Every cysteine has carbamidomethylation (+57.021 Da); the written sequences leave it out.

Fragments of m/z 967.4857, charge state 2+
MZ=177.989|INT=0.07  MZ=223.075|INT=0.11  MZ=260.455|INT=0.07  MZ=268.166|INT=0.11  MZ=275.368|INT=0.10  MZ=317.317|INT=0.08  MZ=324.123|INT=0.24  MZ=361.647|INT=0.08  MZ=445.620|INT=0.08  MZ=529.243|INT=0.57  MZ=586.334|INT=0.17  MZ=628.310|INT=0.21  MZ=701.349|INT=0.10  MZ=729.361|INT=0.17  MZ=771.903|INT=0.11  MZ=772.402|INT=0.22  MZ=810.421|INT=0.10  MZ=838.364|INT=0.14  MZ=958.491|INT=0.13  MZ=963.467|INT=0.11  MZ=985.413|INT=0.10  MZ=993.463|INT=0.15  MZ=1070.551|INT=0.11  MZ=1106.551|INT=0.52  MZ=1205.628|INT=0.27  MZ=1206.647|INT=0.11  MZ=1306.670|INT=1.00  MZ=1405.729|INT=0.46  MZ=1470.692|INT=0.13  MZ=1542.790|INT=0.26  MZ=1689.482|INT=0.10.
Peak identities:
m/z 268.166: internal GPL
m/z 529.243: b4
m/z 586.334: y6
m/z 628.310: b5
m/z 701.349: y7
m/z 729.361: b6
m/z 771.903: y14^2+
m/z 810.421: b7-H2O
m/z 958.491: prec-H2O^2+
m/z 993.463: y9
m/z 1070.551: b9
m/z 1106.551: y10
m/z 1205.628: y11
m/z 1306.670: y12
m/z 1405.729: y13
m/z 1542.790: y14
Putative peptide: [Formyl]-TYVHVTVLEYDSGGPLR
ID confidence: 85%
Could also be: something else (15%)
PTMs: formylation on the N-terminus
Theoretical neutral mass: 1932.9581 Da
Mass error: -0.7 ppm
Intensity explained: 72%
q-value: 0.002
Protein's organism: Ferrimicrobium acidiphilum
Residues the ladder does not order: T1-V3, S12-R17

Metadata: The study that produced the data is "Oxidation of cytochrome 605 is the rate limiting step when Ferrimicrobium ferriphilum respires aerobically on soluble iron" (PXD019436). The specimen is from Ferrimicrobium acidiphilum DSM 19497. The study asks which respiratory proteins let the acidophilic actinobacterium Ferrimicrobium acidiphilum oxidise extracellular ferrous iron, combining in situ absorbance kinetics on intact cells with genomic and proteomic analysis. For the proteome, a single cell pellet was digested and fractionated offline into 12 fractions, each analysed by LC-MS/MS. Experimental condition: strain: DSM 19497; material: cells. The digesting enzyme was trypsin. Spectra were recorded on Orbitrap Fusion using HCD fragmentation.